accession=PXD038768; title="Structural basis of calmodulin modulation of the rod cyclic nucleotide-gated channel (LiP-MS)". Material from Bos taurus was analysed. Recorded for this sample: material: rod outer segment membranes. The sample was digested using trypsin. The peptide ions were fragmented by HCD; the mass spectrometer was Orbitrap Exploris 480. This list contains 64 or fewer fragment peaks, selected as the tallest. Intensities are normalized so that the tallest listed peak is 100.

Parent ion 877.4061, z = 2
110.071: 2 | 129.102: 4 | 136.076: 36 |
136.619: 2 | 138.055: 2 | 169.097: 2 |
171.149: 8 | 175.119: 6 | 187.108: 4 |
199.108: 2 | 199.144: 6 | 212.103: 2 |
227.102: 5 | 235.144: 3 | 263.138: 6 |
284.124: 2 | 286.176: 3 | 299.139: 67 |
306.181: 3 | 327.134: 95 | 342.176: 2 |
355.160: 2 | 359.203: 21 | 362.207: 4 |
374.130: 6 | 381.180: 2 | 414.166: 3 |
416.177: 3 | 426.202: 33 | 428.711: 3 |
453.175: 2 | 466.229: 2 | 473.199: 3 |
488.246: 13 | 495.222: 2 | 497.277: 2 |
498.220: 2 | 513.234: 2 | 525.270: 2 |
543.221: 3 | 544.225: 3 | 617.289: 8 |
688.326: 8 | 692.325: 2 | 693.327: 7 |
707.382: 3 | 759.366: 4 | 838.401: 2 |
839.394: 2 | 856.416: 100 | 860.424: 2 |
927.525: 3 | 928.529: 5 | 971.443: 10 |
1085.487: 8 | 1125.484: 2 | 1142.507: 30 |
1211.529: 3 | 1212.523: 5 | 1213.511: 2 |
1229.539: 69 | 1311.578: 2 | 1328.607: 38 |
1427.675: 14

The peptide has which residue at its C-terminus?
Arginine [R].

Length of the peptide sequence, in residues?
16 amino acid residues.

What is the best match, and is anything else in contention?
YYVVSGNDPAAEEPSR (confidence 0.99)

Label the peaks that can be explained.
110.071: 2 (?) | 129.102: 4 (?) | 136.076: 36 (imm. Y) |
136.619: 2 (?) | 138.055: 2 (?) | 169.097: 2 (int. PA) |
171.149: 8 (int. VV-CO) | 175.119: 6 (y1) | 187.108: 4 (int. VS) |
199.108: 2 (int. EP-CO) | 199.144: 6 (int. VV) | 212.103: 2 (?) |
227.102: 5 (int. EP) | 235.144: 3 (int. YV-CO) | 263.138: 6 (int. YV) |
284.124: 2 (int. DPA) | 286.176: 3 (int. VVS) | 299.139: 67 (a2) |
306.181: 3 (?) | 327.134: 95 (b2) | 342.176: 2 (y3-NH3) |
355.160: 2 (int. DPAA) | 359.203: 21 (y3) | 362.207: 4 (int. YVV) |
374.130: 6 (int. SGND) | 381.180: 2 (?) | 414.166: 3 (?) |
416.177: 3 (?) | 426.202: 33 (b3) | 428.711: 3 (y8++) |
453.175: 2 (?) | 466.229: 2 (?) | 473.199: 3 (?) |
488.246: 13 (y4) | 495.222: 2 (?) | 497.277: 2 (a4) |
498.220: 2 (int. PAAEE) | 513.234: 2 (?) | 525.270: 2 (b4) |
543.221: 3 (?) | 544.225: 3 (?) | 617.289: 8 (y5) |
688.326: 8 (y6) | 692.325: 2 (?) | 693.327: 7 (?) |
707.382: 3 (?) | 759.366: 4 (y7) | 838.401: 2 (y8-H2O) |
839.394: 2 (y8-NH3) | 856.416: 100 (y8) | 860.424: 2 (?) |
927.525: 3 (?) | 928.529: 5 (?) | 971.443: 10 (y9) |
1085.487: 8 (y10) | 1125.484: 2 (y11-NH3) | 1142.507: 30 (y11) |
1211.529: 3 (y12-H2O) | 1212.523: 5 (y12-NH3) | 1213.511: 2 (?) |
1229.539: 69 (y12) | 1311.578: 2 (y13-NH3) | 1328.607: 38 (y13) |
1427.675: 14 (y14)

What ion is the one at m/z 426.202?
The ion observed at m/z 426.202 is b3. It represents the first 3 residues (YYV), charge 1+.